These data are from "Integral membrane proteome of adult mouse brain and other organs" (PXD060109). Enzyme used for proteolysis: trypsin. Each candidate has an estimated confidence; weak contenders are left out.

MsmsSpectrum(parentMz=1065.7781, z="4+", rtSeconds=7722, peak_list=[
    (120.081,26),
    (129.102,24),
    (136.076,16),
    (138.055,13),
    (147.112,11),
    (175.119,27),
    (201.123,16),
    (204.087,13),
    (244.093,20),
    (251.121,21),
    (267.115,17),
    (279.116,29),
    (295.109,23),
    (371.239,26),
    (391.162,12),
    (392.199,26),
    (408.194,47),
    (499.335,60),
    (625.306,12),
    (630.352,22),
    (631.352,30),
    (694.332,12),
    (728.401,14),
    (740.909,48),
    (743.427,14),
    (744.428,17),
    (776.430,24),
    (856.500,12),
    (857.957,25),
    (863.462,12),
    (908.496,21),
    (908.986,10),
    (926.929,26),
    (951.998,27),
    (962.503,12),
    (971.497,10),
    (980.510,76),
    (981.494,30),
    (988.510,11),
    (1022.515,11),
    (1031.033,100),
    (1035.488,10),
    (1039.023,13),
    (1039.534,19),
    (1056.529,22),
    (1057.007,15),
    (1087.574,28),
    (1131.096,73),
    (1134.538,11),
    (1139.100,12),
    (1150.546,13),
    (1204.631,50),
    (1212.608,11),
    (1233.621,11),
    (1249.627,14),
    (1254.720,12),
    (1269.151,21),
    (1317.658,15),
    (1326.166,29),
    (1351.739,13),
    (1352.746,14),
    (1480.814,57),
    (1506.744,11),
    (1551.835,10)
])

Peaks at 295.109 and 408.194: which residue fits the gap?
The difference is 113.085, which corresponds to leucine or isoleucine (L/I), residue mass 113.084.

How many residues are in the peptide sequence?
It contains 38 residues.

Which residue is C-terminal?
Arginine, i.e. R.

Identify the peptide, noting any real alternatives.
1) M(ox)FIIDKVDGDVC(cam)SLNEFSITGSTYAPEGEVLKNDKPVR: firm

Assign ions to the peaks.
mz,ion
1031.033,y19++
980.510,y18++
1131.096,y21++
499.335,y4
1480.814,y13
1204.631,y22++
740.909,y13++
408.194,b3
1326.166,y24++
1087.574,y20++
951.998,y17++
175.119,y1
371.239,y3
120.081,immonium F
926.929,b16++
857.957,y15++
776.430,y14++
295.109,b2
1269.151,y23++
908.496,y16++
244.093,internal-NE
267.115,a2
136.076,immonium Y
201.123,internal-SL
1317.658,y24-NH3++
728.401,y6
1249.627,b11
1150.546,b10
625.306,b11++
391.162,internal-NEF
856.500,y7
1254.720,y11
863.462,b7
1022.515,y19-NH3++
1551.835,y14
971.497,y18-H2O++

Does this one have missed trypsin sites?
The missed-cleavage count is 2, with no cut after K6 and K32.

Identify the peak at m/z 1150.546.
What appears at m/z 1150.546 is b10, namely the first 10 residues (MFIIDKVDGD), charge 1+.

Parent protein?
Sarcoplasmic/endoplasmic reticulum calcium ATPase 1 (Atp2a1, Q8R429), residues 366 to 403.